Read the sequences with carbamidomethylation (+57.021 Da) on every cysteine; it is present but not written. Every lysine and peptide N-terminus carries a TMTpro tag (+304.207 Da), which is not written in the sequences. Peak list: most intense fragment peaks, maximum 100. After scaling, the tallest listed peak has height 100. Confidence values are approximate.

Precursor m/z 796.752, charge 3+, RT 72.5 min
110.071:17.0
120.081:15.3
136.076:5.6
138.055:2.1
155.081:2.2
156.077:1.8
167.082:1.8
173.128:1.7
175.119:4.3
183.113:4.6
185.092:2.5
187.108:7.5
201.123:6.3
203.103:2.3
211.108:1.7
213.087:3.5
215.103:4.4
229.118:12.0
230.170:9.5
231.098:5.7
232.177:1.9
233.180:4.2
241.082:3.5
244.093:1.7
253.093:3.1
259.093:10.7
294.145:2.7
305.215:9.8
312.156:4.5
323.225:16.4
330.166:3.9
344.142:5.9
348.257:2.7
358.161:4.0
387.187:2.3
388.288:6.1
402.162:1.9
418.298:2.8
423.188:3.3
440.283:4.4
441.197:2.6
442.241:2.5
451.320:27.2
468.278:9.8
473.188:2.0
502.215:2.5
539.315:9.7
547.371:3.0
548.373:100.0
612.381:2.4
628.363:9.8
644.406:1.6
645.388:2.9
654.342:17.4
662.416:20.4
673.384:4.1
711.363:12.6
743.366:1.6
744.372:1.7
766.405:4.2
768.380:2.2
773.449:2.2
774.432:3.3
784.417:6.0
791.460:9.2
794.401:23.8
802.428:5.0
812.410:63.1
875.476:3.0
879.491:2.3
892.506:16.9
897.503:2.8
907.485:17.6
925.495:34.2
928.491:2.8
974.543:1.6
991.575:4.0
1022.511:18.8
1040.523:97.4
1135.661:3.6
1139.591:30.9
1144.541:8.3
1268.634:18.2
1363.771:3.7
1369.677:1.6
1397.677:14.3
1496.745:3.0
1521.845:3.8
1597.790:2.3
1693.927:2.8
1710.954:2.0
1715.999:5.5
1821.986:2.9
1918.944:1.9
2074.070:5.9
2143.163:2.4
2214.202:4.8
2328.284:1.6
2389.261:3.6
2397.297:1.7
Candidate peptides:
* YADGTIDVEEVTENPK, 0.99
Modifications: only the fixed ones
Formula: C92[13C]14H168N20[15N]4O37
Explained intensity: 76%
Bond coverage: 15 of 15
Protein: Insulin-like growth factor 1 receptor (Igf1r, P24062)
Residues: 674-689
Taxon: Rattus norvegicus
Measured neutral mass: 2387.234 Da
Ion assignments:
imm Y 136.08
int. VT-28 173.13
int. VT-18 183.11
int. DV-28 187.11
int. VT 201.12
int. TE-28 203.10
int. TE-18 213.09
int. DV 215.10
int. ID 229.12
int. TE 231.10
int. EE-18 241.08
int. EN 244.09
int. EE 259.09
tag ion 305.22
int. TID-18 312.16
int. TID 330.17
int. VEE 358.16
int. DGTI 387.19
a1 440.28
y1 451.32
b1 468.28
int. DVEE 473.19
b2 539.32
y2 548.37
y3-18 644.41
y3-17 645.39
b3 654.34
y3 662.42
b4 711.36
y4-18 773.45
y4-17 774.43
a5 784.42
y4 791.46
b5-18 794.40
b5 812.41
y5-17 875.48
y5 892.51
a6 897.50
b6-18 907.49
b6 925.50
y6-17 974.54
y6 991.58
b7-18 1022.51
b7 1040.52
b8 1139.59
b9 1268.63
a10 1369.68
b10 1397.68
b11 1496.75
b12 1597.79

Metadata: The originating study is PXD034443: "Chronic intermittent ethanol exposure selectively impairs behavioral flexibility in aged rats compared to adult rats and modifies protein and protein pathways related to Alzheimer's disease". Species of origin: Rattus norvegicus. Conditions of this sample: material: hippocampus; time: young adult (8 weeks old at start); tmt mix: ethanol gavage and water gavage rats; fraction: 11. Proteolysis was carried out with trypsin. Data were collected on Q Exactive HF.